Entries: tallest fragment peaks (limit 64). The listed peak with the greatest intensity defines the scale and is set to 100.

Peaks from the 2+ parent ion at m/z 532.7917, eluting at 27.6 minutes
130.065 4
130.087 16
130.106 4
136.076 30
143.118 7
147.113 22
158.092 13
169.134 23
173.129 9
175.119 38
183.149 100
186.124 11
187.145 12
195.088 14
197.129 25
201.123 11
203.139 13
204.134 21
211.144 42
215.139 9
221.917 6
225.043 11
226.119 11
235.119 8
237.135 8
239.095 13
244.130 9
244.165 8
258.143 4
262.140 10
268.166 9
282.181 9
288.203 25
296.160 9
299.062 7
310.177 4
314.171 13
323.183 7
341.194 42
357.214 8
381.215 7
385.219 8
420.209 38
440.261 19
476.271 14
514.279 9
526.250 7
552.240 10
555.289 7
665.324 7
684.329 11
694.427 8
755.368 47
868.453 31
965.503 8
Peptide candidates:
1) VPLAEDVHGK - near certain, 99%
Mods: none; Theoretical neutral mass: 1063.5662 Da; Share of listed intensity explained: 37%; Cleavages seen: 9 of 9; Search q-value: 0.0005; Specificity: one end was not made by the enzyme
Peak assignments:
| m/z | ion |
|---|---|
| 147.113 | y1 |
| 204.134 | y2 |
| 341.194 | y3 |
| 440.261 | y4 |
| 555.289 | y5 |
| 684.329 | y6 |
| 755.368 | y7 |
| 868.453 | y8 |
| 965.503 | y9 |
| 197.129 | b2 |
| 130.087 | y1-NH3 |
| 186.124 | y2-H2O |
| 323.183 | y3-H2O |
| 169.134 | a2 |
| 282.181 | internal PLA |
| 296.160 | internal LAE-H2O |
| 314.171 | internal LAE |
| 526.250 | internal PLAED |

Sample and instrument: Organism: Equus caballus. Sample conditions: material: synovial fluid; health: healthy; collection: post mortem, abattoir; extract: ProteoMiner low-abundance protein enrichment, on-bead tryptic digest. Proteolysis was carried out with trypsin. The mass spectrometer was Q Exactive.